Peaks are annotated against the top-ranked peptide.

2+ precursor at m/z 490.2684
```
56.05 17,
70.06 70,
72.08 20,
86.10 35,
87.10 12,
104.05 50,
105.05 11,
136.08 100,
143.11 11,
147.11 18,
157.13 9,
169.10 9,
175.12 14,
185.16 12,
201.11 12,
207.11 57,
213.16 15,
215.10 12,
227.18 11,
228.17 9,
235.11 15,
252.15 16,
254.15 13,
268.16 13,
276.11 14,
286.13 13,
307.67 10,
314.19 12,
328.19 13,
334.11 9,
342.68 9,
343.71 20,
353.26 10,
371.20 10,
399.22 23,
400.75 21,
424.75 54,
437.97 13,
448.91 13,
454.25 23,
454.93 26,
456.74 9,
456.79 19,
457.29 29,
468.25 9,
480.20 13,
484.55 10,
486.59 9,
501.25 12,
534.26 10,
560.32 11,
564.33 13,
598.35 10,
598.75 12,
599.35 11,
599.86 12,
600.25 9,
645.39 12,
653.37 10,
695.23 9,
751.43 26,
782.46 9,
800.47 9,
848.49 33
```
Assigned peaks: 70.06 -> imm. P; 72.08 -> imm. V; 86.10 -> imm. L/I; 104.05 -> imm. M; 105.05 -> imm. M 13C; 136.08 -> imm. Y; 147.11 -> y_1; 201.11 -> a_2; 424.75 -> y_8^2+; 468.25 -> y_4; 751.43 -> y_7; 848.49 -> y_8
Leading candidate: MPAVIGTYK
ID confidence: highly likely
Formula: C45H74N10O12S | Matched intensity: 38% | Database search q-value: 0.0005 | Protein match: Glutamate--tRNA ligase (gltX, I3R853) | Protein positions: 127-135

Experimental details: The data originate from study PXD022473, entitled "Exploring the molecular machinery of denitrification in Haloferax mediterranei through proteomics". Species of origin: Haloferax mediterranei ATCC 33500. Protease for the digest: trypsin. Fragmentation was done with CID.